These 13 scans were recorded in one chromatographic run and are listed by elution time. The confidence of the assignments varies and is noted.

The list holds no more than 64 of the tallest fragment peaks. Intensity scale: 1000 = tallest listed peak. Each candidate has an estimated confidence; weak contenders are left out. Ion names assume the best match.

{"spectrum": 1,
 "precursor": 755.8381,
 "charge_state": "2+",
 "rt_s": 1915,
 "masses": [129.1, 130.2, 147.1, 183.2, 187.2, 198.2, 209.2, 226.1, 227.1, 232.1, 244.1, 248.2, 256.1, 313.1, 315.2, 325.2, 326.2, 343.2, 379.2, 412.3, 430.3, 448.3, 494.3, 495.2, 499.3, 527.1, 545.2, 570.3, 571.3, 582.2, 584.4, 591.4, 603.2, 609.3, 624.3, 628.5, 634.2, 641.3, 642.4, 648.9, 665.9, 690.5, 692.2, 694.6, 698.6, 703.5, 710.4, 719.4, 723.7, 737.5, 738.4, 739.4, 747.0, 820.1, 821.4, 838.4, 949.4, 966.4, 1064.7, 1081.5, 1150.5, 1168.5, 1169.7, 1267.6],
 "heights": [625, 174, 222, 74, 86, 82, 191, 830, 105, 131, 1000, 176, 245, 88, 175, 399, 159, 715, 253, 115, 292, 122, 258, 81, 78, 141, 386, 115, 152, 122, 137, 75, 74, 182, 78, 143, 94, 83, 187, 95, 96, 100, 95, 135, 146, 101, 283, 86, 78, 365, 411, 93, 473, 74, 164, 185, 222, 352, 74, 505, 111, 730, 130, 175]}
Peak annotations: 244.1 = b2; 226.1 = b2-18; 1168.5 = y10; 343.2 = b3; 129.1 = y1-18; 1081.5 = y9; 747.0 = precursor-18^2+; 325.2 = b3-18; 545.2 = b5; 966.4 = y8; 430.3 = b4; 710.4 = y6; 494.3 = y4; 379.2 = y3; 147.1 = y1; 949.4 = y8-17; 838.4 = y7; 609.3 = y5; 248.2 = y2; 315.2 = a3; 1267.6 = y11; 698.6 = y12^2+; 412.3 = b4-18; 1150.5 = y10-18; 634.2 = y11^2+; 495.2 = y4 isotope; 591.4 = y5-18
Plausible peptides:
  DKVSN[Deamidated]QQTDDMTK	0.99
Modifications: deamidation on N5 | Intensity explained: 65%

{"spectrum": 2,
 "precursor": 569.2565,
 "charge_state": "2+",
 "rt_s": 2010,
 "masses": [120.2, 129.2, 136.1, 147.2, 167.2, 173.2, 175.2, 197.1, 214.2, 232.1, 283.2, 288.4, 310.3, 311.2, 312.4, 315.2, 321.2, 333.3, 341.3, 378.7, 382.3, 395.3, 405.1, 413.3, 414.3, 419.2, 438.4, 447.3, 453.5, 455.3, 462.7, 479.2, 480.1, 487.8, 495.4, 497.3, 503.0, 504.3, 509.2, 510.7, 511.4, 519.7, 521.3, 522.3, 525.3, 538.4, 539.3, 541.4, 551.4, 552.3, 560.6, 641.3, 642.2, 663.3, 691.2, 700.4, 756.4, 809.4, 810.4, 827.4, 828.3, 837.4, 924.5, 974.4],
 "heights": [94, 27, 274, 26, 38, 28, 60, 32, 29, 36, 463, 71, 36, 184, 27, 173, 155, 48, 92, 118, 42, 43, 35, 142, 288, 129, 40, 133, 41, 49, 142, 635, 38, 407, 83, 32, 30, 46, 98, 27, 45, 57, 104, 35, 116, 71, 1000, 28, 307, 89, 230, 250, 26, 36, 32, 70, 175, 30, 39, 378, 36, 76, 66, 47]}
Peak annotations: 479.2 = b4-18; 283.2 = a2; 487.8 = y8^2+; 827.4 = y7; 414.3 = y7^2+; 641.3 = y5; 560.6 = precursor-18^2+; 311.2 = b2; 756.4 = y6; 315.2 = y3-18; 321.2 = y5^2+; 447.3 = y4; 378.7 = y6^2+; 120.2 = imm F; 175.2 = y1; 333.3 = y3; 974.4 = y8; 382.3 = b3; 810.4 = y7-17; 480.1 = b4-18 isotope; 232.1 = y2; 828.3 = y7 isotope; 691.2 = b5; 497.3 = b4; 809.4 = y7-18; 214.2 = y2-18; 642.2 = y5 isotope
Plausible peptides:
  YFADH[Carbamidomethyl]NTGR	0.75

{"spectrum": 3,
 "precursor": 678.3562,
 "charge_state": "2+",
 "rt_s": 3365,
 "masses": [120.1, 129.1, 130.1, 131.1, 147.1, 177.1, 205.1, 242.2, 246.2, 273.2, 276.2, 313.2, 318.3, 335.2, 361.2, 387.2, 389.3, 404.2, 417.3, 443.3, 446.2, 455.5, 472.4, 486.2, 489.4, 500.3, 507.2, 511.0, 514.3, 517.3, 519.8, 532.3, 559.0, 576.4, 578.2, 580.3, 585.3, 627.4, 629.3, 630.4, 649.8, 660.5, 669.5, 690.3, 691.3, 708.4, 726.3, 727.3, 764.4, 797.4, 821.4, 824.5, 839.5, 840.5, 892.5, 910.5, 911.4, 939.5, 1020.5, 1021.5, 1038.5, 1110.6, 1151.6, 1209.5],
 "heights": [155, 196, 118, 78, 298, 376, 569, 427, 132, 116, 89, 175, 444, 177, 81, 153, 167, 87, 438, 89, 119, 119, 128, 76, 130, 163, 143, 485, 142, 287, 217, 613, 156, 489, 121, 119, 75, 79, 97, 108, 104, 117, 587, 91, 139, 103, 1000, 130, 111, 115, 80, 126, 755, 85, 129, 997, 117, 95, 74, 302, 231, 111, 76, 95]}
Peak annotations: 726.3 = y7; 910.5 = y9; 839.5 = y8; 532.3 = y5; 205.1 = b2; 576.4 = y11^2+; 318.3 = b3; 417.3 = y4; 177.1 = a2; 1021.5 = y10-17; 147.1 = y1; 517.3 = b5; 1038.5 = y10; 519.8 = y10^2+; 129.1 = y1-18; 335.2 = y6^2+; 500.3 = b5-17; 120.1 = imm F; 514.3 = y5-18; 246.2 = y2; 489.4 = a5; 727.3 = y7 isotope; 892.5 = y9-18; 824.5 = b8; 446.2 = b4; 911.4 = y9 isotope; 1110.6 = b11; 630.4 = b6; 649.8 = y12^2+; 939.5 = b9; 1209.5 = b12; 840.5 = y8 isotope; 821.4 = y8-18; 1151.6 = y11; 1020.5 = y10-18
Plausible peptides:
  GFLQALGHN[Deamidated]GNVK	0.99
Modifications: deamidation on N9 | Intensity explained: 68%

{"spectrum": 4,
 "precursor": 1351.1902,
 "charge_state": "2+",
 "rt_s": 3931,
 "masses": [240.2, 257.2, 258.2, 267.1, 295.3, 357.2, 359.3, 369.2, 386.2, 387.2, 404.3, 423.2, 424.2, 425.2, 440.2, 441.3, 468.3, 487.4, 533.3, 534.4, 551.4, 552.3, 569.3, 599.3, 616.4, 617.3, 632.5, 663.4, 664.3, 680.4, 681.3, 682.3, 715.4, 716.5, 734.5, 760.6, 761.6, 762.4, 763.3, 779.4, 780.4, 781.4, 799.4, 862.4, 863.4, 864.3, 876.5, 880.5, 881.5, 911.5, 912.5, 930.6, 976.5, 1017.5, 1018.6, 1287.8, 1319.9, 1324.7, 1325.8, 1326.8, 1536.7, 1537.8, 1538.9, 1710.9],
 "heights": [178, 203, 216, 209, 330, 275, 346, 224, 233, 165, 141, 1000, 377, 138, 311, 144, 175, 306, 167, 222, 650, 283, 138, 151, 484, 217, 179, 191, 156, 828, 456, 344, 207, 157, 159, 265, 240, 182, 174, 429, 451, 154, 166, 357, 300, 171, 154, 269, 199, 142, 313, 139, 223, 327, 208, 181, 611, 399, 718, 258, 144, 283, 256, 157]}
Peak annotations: 423.2 = b3; 680.4 = b5; 551.4 = b4; 681.3 = b5 isotope; 779.4 = b6; 1324.7 = y12; 424.2 = b3 isotope; 862.4 = b7-18; 295.3 = b2; 1017.5 = y9; 552.3 = b4 isotope; 880.5 = b7; 760.6 = y7; 976.5 = b8-17; 534.4 = b4-17; 267.1 = a2; 1018.6 = y9 isotope; 663.4 = b5-17 or y6; 533.3 = b4-18; 1536.7 = y14; 911.5 = y17^2+
Plausible peptides:
  M[Oxidation]FQQEVTITAPN[Deamidated]GLHTRPAAQFVK	0.85
Modifications: oxidation on M1 and deamidation on N12 | Intensity explained: 42%

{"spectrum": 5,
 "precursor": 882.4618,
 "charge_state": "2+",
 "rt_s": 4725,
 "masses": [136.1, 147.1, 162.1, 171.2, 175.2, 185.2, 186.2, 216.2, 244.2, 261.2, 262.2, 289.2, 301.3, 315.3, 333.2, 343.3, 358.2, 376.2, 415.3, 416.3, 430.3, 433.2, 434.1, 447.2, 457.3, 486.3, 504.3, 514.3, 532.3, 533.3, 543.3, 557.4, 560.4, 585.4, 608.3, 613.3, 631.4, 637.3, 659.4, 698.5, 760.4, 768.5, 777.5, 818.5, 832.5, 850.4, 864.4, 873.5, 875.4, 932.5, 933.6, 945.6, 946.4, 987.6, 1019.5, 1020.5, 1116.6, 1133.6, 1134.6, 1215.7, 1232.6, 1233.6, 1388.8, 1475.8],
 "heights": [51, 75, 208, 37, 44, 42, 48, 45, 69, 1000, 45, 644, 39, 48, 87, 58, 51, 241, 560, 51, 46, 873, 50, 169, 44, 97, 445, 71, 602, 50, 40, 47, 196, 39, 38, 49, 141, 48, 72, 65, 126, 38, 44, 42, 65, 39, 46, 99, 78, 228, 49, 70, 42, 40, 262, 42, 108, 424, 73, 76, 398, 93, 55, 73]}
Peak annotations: 261.2 = a2; 433.2 = b4; 289.2 = b2; 532.3 = b5; 415.3 = b4-18; 504.3 = a5; 1133.6 = y11; 1232.6 = y12; 1019.5 = y10; 376.2 = b3; 932.5 = y9; 560.4 = y5; 447.2 = y4; 631.4 = b6; 760.4 = y7; 1116.6 = y11-17; 873.5 = precursor-18^2+; 1233.6 = y12 isotope; 333.2 = y3; 875.4 = y8; 1215.7 = y12-17; 147.1 = y1; 1475.8 = y15; 1134.6 = y11 isotope; 659.4 = y6; 514.3 = b5-18; 832.5 = b8; 1388.8 = y14; 136.1 = imm Y; 416.3 = b4-18 isotope; 358.2 = b3-18; 533.3 = b5 isotope; 434.1 = b4 isotope; 613.3 = b6-18; 933.6 = y9 isotope; 315.3 = y3-18; 430.3 = y4-17; 1020.5 = y10 isotope; 543.3 = y5-17; 987.6 = b10-17
Plausible peptides:
  [Delta:H(2)C(2)]-VYSGVVNSGDTVLNSVK	0.90
Modifications: an acetaldehyde adduct on the N-terminus | Intensity explained: 86%

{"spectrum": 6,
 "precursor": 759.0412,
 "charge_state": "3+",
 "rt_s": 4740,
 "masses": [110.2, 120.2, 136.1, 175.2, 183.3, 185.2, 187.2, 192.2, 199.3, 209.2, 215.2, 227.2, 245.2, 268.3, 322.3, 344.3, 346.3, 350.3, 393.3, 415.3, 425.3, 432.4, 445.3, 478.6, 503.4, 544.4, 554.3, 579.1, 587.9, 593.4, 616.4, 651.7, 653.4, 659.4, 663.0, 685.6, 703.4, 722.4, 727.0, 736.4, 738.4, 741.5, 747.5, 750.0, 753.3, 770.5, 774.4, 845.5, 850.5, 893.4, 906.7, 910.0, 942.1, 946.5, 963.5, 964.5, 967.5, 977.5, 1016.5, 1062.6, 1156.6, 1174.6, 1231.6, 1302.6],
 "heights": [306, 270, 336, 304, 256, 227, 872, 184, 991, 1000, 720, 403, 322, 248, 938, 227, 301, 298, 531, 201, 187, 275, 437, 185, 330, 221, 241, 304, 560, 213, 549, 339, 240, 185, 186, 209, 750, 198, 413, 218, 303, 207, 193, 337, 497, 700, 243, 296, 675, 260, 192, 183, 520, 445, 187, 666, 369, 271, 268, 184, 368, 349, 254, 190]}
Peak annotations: 209.2 = b2-18; 199.3 = a2; 850.5 = y15^2+; 753.3 = precursor-18^3+; 946.5 = y9; 445.3 = y4 or b3; 227.2 = b2; 1156.6 = y11; 136.1 = imm Y; 110.2 = imm H; 579.1 = y11^2+; 346.3 = y3; 845.5 = y8; 774.4 = y7; 544.4 = y5; 659.4 = y6
Plausible peptides:
  LLW[Dioxidation]MQDHYPLTADDVVAQK	0.55
  LLWM[Dioxidation]QDHYPLTADDVVAQK	0.35
Positional isomers that this scan does not fully resolve.

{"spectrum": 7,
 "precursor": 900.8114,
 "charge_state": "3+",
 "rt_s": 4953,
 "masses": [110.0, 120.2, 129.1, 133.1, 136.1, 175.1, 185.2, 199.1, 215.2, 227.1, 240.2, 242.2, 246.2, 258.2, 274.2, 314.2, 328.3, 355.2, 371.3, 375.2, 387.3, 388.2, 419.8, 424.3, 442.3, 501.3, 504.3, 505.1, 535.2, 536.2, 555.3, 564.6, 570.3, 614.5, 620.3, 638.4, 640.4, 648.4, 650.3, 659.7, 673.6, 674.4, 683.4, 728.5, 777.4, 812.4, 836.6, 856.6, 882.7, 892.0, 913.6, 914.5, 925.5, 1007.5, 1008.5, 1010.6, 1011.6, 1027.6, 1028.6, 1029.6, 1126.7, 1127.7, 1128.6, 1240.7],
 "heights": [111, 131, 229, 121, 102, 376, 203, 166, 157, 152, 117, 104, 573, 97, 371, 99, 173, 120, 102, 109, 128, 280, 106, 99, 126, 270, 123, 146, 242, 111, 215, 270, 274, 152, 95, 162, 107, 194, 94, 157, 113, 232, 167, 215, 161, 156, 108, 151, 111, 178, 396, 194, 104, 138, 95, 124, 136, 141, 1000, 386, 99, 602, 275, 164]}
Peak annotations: 1028.6 = y9; 1127.7 = y10; 246.2 = a2; 913.6 = y8; 1029.6 = y9 isotope; 175.1 = y1; 274.2 = y2 or b2; 388.2 = b3; 1128.6 = y10 isotope; 501.3 = y4; 535.2 = b4; 728.5 = y6; 914.5 = y8 isotope; 648.4 = b5; 1240.7 = y11; 638.4 = b11^2+; 777.4 = b6; 614.5 = y5; 856.6 = y7; 1011.6 = y9-17; 120.2 = imm F; 387.3 = y3; 133.1 = a1; 536.2 = b4 isotope; 836.6 = b15^2+; 620.3 = a5
Plausible peptides:
  C[Carbamidomethyl]INFLEKPSEGAIIVN[Deamidated]GQNINLVR selected as M+1	0.90
Modifications: carbamidomethylation on C1 and deamidation on N16 | Intensity explained: 56%

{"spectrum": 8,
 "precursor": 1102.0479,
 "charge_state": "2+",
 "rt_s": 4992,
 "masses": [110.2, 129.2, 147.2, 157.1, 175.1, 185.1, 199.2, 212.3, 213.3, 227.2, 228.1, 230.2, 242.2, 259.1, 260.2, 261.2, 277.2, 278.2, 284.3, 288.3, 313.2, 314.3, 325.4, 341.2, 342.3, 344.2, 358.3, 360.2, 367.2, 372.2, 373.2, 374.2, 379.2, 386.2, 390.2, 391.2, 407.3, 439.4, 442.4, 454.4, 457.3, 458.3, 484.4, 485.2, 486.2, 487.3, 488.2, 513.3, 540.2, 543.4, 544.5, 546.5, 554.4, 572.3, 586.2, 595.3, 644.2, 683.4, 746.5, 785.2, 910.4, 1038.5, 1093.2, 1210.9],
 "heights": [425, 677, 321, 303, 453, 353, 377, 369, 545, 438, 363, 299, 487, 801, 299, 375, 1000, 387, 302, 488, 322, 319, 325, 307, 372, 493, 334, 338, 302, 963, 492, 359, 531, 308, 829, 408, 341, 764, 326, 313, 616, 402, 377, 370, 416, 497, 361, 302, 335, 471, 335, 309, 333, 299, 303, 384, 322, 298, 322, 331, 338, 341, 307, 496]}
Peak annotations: 213.3 = b2; 487.3 = y4-18; 242.2 = a3; 175.1 = y1; 110.2 = imm H; 185.1 = a2; 407.3 = b4; 910.4 = b9-18; 554.4 = b5; 157.1 = y1-18; 572.3 = y10-18^2+; 683.4 = b6
Plausible peptides:
  IVGHFETSGLDALEDIC[Carbamidomethyl]VAR selected as M+1	0.65

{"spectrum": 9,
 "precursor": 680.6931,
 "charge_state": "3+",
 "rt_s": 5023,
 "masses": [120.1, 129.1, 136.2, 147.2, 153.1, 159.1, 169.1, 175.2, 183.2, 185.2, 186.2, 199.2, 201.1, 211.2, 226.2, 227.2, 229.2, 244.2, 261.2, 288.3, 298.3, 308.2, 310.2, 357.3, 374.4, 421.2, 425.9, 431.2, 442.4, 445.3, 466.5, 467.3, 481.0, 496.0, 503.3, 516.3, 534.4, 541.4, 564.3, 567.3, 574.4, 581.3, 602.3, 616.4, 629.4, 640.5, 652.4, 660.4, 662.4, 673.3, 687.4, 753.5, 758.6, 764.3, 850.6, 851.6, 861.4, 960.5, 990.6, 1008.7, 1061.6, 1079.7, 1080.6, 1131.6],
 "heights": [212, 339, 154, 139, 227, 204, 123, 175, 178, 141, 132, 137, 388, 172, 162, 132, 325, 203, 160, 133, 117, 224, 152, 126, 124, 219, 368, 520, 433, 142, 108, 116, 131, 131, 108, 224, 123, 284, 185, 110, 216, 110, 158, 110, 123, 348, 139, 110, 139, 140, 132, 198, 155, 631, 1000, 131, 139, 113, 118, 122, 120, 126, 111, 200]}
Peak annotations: 850.6 = y8; 764.3 = b6; 431.2 = b7^2+; 442.4 = y4; 425.9 = y8^2+; 640.5 = y6; 541.4 = y5; 516.3 = b9^2+ or b4-18; 308.2 = b2; 421.2 = b3; 753.5 = y7; 175.2 = y1; 861.4 = b7; 851.6 = y8 isotope; 1079.7 = y11; 534.4 = b4; 1008.7 = y10; 960.5 = b8
Plausible peptides:
  C[Carbamidomethyl]M[Oxidation]IIDDPVAGTPLVVPLGR selected as M+1	0.99
Modifications: carbamidomethylation on C1 and oxidation on M2 | Intensity explained: 42%

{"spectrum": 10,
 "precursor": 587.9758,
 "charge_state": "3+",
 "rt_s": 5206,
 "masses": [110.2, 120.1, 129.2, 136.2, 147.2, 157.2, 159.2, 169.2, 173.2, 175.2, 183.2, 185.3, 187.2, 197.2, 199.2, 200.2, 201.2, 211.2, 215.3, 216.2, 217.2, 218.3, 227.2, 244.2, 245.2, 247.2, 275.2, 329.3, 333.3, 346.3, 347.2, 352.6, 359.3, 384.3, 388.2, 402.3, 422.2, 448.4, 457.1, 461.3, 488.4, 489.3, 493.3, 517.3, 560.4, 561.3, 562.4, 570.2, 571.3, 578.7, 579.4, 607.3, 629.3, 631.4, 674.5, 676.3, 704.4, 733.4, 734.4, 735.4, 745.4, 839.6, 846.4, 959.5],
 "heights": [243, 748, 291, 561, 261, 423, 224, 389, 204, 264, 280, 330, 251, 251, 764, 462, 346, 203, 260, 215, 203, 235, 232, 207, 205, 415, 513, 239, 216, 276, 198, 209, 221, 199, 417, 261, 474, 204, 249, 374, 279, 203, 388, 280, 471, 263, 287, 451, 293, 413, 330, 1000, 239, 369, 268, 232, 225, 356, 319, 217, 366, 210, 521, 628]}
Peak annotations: 607.3 = b5; 120.1 = imm F; 959.5 = y9; 846.4 = y8; 275.2 = b2; 422.2 = b3; 560.4 = y5; 247.2 = a2; 578.7 = y11^2+; 493.3 = b4; 461.3 = y4; 631.4 = y6; 745.4 = y7; 129.2 = y1-18; 346.3 = y3; 147.2 = y1; 218.3 = y2; 704.4 = b6
Plausible peptides:
  [Delta:H(2)C(2)]-TFFANPVLTNAVDQAK	0.85
Modifications: an acetaldehyde adduct on the N-terminus | Intensity explained: 38%

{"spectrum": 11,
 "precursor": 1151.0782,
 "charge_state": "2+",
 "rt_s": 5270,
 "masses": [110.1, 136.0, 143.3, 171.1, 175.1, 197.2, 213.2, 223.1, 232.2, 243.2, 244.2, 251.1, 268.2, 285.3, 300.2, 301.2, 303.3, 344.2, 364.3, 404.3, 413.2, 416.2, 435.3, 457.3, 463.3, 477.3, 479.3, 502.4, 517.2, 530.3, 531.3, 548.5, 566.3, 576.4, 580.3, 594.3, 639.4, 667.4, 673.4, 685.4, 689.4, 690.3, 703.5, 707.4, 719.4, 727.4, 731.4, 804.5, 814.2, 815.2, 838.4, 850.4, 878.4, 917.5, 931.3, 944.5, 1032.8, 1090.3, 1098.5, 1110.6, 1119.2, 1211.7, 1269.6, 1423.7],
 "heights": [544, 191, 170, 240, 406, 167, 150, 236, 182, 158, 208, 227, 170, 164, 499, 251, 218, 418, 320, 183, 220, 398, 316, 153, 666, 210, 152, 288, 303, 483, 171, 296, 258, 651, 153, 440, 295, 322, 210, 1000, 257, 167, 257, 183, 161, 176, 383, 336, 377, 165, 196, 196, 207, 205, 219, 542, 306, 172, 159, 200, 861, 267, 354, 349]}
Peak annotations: 110.1 = imm H; 594.3 = b5; 344.2 = b3; 175.1 = y1; 416.2 = y3; 731.4 = b6; 1423.7 = y12; 804.5 = b14^2+; 1211.7 = y10; 566.3 = a5; 303.3 = y2; 878.4 = b7; 838.4 = y7; 850.4 = a7; 136.0 = imm Y; 531.3 = y4; 197.2 = b2; 1098.5 = y9; 457.3 = b4
Plausible peptides:
  [Delta:H(2)C(2)]-LGM[Oxidation]LHHFPDLLFSGYDIQR	0.90
Modifications: an acetaldehyde adduct on the N-terminus and oxidation on M3 | Intensity explained: 29%

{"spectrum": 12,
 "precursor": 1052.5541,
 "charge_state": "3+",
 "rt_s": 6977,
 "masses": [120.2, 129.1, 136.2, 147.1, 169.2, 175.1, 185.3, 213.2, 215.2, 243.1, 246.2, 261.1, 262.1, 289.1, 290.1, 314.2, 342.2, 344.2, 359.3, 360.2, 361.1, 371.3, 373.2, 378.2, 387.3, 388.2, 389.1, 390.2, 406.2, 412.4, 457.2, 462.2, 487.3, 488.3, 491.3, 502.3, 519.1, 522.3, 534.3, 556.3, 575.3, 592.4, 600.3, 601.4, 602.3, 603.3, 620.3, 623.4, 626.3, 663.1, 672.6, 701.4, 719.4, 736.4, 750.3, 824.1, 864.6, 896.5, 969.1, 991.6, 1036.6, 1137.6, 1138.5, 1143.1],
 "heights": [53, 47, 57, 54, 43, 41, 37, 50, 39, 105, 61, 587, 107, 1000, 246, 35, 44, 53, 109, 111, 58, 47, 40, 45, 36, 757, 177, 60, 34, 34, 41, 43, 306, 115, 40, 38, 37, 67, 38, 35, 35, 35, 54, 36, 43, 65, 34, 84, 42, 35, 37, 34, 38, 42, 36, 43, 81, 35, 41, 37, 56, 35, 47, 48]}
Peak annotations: 289.1 = b2; 388.2 = b3; 261.1 = a2; 487.3 = b4; 389.1 = b3 isotope; 488.3 = b4 isotope; 360.2 = a3; 359.3 = y3; 623.4 = y5; 864.6 = y7; 522.3 = y4; 246.2 = y2; 1036.6 = y9; 600.3 = b5; 147.1 = y1; 120.2 = imm F; 129.1 = y1-18; 342.2 = y3-17; 736.4 = y6; 969.1 = y17^2+; 701.4 = b6
Plausible peptides:
  [Delta:H(2)C(2)]-DFVVLTGNAYLEQLDSNITGDKITYLVK	0.85
Modifications: an acetaldehyde adduct on the N-terminus | Intensity explained: 65%

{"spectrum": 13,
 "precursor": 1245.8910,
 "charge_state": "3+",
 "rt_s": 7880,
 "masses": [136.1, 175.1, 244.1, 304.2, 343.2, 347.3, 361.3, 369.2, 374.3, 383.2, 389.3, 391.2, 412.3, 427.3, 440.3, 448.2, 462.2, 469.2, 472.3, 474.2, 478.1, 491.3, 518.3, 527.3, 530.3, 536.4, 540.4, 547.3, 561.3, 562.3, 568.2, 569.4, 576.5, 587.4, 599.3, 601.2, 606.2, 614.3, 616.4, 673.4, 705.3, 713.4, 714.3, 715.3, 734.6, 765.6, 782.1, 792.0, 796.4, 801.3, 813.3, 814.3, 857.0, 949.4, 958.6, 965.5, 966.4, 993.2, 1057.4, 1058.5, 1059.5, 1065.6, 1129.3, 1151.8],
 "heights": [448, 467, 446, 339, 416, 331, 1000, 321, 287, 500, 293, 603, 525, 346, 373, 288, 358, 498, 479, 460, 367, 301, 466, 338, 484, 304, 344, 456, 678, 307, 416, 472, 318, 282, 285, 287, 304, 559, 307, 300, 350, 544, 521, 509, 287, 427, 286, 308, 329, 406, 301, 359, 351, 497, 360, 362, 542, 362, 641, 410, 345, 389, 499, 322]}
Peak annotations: 361.3 = y3; 391.2 = b3; 472.3 = b4-18; 175.1 = y1; 547.3 = b5; 136.1 = imm Y; 244.1 = b2; 765.6 = y7; 993.2 = b18^2+; 958.6 = b8; 304.2 = y2; 374.3 = y7-18^2+ or b3-17
Plausible peptides:
  DQM[Oxidation]VGPWQIPVANC[Carbamidomethyl]AVTTASLDSYYGEAMAMGER selected as M+1	0.65

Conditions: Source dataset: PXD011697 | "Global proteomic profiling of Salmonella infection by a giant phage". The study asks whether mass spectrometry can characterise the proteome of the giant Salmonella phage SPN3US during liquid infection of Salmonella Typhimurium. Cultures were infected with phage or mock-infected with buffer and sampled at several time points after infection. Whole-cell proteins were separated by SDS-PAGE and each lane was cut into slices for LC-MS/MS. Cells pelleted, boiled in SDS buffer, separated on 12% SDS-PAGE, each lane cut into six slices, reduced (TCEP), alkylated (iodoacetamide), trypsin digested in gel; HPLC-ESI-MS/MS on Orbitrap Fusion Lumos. Recorded for this sample: organism: Salmonella enterica serovar Typhimurium; material: cells; medium: M9CA medium with glucose. Digest: trypsin. Tandem mass spectra were obtained on Orbitrap Fusion Lumos. The fragment scans are low resolution (about ±0.5 m/z).